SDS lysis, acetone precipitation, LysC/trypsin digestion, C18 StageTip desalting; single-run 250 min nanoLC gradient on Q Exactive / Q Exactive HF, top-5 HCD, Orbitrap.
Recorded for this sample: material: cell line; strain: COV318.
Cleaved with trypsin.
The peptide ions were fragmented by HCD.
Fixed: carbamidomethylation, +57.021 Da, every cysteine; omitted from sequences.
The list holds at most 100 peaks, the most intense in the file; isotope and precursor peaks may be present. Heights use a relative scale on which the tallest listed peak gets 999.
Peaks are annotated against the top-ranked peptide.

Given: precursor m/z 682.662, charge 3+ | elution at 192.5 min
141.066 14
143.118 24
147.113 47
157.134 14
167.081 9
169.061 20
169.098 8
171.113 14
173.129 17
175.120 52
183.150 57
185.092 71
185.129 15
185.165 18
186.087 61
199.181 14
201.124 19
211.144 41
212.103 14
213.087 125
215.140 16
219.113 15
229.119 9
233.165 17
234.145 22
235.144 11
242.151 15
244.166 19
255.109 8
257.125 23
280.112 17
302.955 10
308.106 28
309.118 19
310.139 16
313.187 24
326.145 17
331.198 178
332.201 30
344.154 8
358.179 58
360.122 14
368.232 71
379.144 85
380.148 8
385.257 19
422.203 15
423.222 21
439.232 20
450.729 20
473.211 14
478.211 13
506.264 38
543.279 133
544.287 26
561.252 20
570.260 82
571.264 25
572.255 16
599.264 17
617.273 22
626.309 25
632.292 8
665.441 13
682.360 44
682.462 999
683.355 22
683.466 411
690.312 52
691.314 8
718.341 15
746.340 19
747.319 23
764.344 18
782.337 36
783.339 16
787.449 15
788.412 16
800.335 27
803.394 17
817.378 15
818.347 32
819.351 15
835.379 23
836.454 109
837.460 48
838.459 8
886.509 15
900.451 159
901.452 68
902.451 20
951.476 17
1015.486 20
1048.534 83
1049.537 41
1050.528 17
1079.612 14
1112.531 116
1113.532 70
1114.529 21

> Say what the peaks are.
y1 +K 147.113
y2 +S 234.145
y3 +P 331.198
y5 +PD 543.279
y6 +M[Oxidation] 690.312
y7 +L 803.394
y8 +P 900.451
y8++ 450.729
y9 +D 1015.486
y10 +P 1112.531
b2 +AN 186.087
b3 +A 257.125
b4 +S 344.154
b6 +IC 617.273
b7 +F 764.344
b8 +A 835.379
y3-H2O 313.187
y8-CH4SO 836.454
y9-CH4SO 951.476
y10-CH4SO 1048.534
b2-NH3 169.061
b4-H2O 326.145
b5-H2O 439.232
b6-H2O 599.264
b7-NH3 747.319
b8-NH3 818.347
internal PDP 310.139
internal PLM[Oxidation] 358.179
internal M[Oxidation]PD 360.122
internal CFA 379.144
internal PDPL 423.222
internal DPLM[Oxidation] 473.211
internal CFAV 478.211
internal PDPLM[Oxidation] 570.260
y3 13C 332.201
internal CFA 13C 380.148
y5 13C 544.287
internal PDPLM[Oxidation] 13C 571.264
y6 13C 691.314
b8-NH3 13C 819.351
y8-CH4SO 13C 837.460
y8-CH4SO 13C2 838.459
y8 13C 901.452
y8 13C2 902.451
y10-CH4SO 13C 1049.537
y10 13C 1113.532
y10 13C2 1114.529

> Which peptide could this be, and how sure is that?
ANASICFAVPDPLM[Oxidation]PDPSK (high, 99%)

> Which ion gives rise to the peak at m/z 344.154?
The signal at m/z 344.154 is annotated b4: the first 4 residues (ANAS), charge 1+.

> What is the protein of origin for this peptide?
Interferon-inducible double-stranded RNA-dependent protein kinase activator A (PRKRA, O75569), residues 101 to 119.

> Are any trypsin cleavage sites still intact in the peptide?
Count: 0.

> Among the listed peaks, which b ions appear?
b2, b3, b4, b6, b7 and b8.